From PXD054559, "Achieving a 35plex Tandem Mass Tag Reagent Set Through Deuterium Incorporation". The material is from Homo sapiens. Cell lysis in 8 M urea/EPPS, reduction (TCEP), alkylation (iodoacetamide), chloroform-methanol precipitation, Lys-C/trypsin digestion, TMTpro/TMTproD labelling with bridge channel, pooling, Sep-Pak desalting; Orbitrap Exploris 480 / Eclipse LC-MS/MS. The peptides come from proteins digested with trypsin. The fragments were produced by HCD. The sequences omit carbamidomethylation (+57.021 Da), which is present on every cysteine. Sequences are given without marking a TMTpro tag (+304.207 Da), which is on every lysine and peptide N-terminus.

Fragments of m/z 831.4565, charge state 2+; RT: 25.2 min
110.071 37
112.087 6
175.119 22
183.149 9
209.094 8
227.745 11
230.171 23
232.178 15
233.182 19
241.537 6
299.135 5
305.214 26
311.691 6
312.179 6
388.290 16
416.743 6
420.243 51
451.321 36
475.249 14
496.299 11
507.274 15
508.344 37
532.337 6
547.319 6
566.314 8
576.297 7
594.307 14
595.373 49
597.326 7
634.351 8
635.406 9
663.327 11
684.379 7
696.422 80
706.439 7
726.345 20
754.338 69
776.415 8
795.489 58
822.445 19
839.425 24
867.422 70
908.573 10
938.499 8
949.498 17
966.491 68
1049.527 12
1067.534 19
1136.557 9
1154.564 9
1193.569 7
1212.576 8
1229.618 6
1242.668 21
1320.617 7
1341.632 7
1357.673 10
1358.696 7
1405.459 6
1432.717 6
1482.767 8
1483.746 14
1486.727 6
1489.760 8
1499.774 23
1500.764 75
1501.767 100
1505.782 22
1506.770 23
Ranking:
1. DSSCIVTSGK: 99%
Intensity explained: 54%
Bonds covered: 9 of 9
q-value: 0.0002
Stretches of unproven order: none
Fragment matches: cleaved tag = 305.214 | b1 = 420.243 | y1 = 451.321 | b2 = 507.274 | y2 = 508.344 | a3 = 566.314 | b3-18 = 576.297 | b3 = 594.307 | y3 = 595.373 | y4 = 696.422 | a4 = 726.345 | b4 = 754.338 | y5 = 795.489 | prec-18(2+) = 822.445 | a5 = 839.425 | b5 = 867.422 | y6 = 908.573 | a6 = 938.499 | b6 = 966.491 | b7-18 = 1049.527 | b7 = 1067.534 | b8-18 = 1136.557 | b8 = 1154.564 | b9-18 = 1193.569 | y9 = 1242.668